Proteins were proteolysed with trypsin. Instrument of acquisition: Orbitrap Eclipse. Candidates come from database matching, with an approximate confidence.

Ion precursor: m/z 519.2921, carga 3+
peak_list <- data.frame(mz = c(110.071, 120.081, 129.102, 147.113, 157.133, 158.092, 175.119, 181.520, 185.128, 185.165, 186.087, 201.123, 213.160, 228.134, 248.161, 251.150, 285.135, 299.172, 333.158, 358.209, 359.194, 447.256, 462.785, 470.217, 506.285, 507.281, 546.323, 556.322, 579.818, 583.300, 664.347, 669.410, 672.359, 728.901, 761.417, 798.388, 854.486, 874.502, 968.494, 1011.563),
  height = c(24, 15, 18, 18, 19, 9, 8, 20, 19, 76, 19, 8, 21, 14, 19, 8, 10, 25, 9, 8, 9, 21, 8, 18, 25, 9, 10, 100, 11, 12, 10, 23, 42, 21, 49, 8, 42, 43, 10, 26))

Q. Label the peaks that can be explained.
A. 147.113 y1 +K; 248.161 y2 +T; 447.256 y4 +AQ; 546.323 y5 +V; 761.417 y7 +SQ; 874.502 y8 +L; 1011.563 y9 +H; 506.285 y9^2; 579.818 y10^2 +F; 672.359 y12^2 +NA; 728.901 y13^2 +L; 213.160 b2 +VL; 129.102 y1-H2O; 358.209 y3-H2O; 359.194 y3-NH3; 185.165 a2; 158.092 int(NA-CO); 186.087 int(NA); 201.123 int(LS); 228.134 int(LN); 251.150 int(HL); 285.135 int(FH); 299.172 int(LNA); 333.158 int(NAF); 470.217 int(NAFH); 110.071 imm H; 120.081 imm F

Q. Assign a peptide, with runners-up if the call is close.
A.
  VLNAFHLSQVAQTK [99%]

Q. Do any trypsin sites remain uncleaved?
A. Missed cleavages: none.

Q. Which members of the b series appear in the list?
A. b2.

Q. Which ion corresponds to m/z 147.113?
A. The identity of the m/z 147.113 peak is y1: the last residue (K), charge 1+.

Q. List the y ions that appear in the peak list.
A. y1, y2, y4, y5, y7, y8, y9, y10, y12 and y13.